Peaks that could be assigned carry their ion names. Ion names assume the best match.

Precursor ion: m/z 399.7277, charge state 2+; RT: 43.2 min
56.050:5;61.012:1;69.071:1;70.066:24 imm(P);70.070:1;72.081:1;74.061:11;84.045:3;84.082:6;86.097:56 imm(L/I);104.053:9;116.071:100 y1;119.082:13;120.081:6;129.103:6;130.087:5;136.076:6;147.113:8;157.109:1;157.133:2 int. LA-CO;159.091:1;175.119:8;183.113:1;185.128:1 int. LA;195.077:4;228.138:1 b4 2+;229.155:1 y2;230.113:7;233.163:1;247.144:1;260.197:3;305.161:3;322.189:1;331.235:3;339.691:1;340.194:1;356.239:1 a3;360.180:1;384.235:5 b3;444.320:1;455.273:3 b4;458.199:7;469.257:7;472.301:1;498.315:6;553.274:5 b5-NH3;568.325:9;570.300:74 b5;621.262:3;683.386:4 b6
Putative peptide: RNLADLP (prob. 95%)
Calculated monoisotopic mass: 797.4396 Da; Mass error: +1.6 ppm; Intensity explained: 64%; Bond coverage: 4 of 6; Source protein: EF-hand domain-containing protein (DPMN_051188, A0A9D4CHF6); Protein's organism: Dreissena polymorpha
Likely interfering peptide: ERGDYMLAIK (3+), giving y1 147.11, y2 260.20, y3 331.24, y4 444.32, b4 458.20, b5 621.26

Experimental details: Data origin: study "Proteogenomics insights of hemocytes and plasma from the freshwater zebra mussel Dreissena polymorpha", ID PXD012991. The sample originates from Dreissena polymorpha. Proteogenomic study of zebra mussel hemolymph combining RNA-seq-derived protein databases with shotgun proteomics to discover immune proteins in hemocytes and plasma. Four hemolymph-derived protein samples were analysed. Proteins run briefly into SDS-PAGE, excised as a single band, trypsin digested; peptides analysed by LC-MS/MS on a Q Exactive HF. The proteins had been digested by trypsin.